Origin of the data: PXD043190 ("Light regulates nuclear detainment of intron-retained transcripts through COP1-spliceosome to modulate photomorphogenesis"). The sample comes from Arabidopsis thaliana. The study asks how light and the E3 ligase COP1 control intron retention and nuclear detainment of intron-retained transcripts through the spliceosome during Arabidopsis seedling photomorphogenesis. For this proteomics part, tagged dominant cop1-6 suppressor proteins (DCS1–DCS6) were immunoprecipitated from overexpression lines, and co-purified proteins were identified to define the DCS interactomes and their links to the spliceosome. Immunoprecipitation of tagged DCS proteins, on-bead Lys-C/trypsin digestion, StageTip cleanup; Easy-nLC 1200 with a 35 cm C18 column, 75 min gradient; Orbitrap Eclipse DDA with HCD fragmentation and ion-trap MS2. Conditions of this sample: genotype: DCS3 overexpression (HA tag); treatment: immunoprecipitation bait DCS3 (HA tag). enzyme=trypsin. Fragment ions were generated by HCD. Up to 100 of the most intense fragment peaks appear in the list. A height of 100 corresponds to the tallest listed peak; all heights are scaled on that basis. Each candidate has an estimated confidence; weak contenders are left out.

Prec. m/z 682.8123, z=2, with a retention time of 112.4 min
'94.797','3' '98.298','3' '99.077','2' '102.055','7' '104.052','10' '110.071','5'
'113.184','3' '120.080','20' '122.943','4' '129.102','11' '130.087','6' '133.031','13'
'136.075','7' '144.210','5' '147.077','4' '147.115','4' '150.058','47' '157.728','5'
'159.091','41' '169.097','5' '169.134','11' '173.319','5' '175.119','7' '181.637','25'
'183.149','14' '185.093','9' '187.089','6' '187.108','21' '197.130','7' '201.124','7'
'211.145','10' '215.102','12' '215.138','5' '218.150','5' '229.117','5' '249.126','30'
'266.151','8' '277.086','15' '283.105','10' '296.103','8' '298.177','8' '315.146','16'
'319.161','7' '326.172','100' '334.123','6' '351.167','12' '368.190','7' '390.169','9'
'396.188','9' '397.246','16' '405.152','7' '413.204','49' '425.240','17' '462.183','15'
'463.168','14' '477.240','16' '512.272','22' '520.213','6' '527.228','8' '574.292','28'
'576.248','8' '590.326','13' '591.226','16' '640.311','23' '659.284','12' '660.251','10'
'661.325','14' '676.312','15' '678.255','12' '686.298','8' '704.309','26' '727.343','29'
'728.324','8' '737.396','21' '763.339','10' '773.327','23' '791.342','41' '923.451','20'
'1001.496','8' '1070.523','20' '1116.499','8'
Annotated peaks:
mz,ion
150.058,y1+
249.126,y2+
477.240,y4+
574.292,y5+
661.325,y6+
315.146,b3+
462.183,b4+
591.226,b5+
704.309,b6+
791.342,b7+
1116.499,b10+
527.228,b5-CH4SO+
640.311,b6-CH4SO+
686.298,b6-H2O+
727.343,b7-CH4SO+
773.327,b7-H2O+
676.312,a6+
298.177,int(LSP)
326.172,int(PLD)
390.169,int(M(+15.99)EL)
413.204,int(SPLD)
425.240,int(PLDV)
463.168,int(WM(+15.99)E)
576.248,int(WM(+15.99)EL)
102.055,immonium E
104.052,immonium M
159.091,immonium W
Candidate: GAWM(+15.99)ELSPLDVM
Conf.: 98%
PTMs: oxidation on M4
Chemical formula: C60H93N13O19S2
Calculated monoisotopic mass: 1363.6152 Da
Mass error: -3.8 ppm
Cleavages seen: 8 of 11
Precursor neutral mass: 1363.610 Da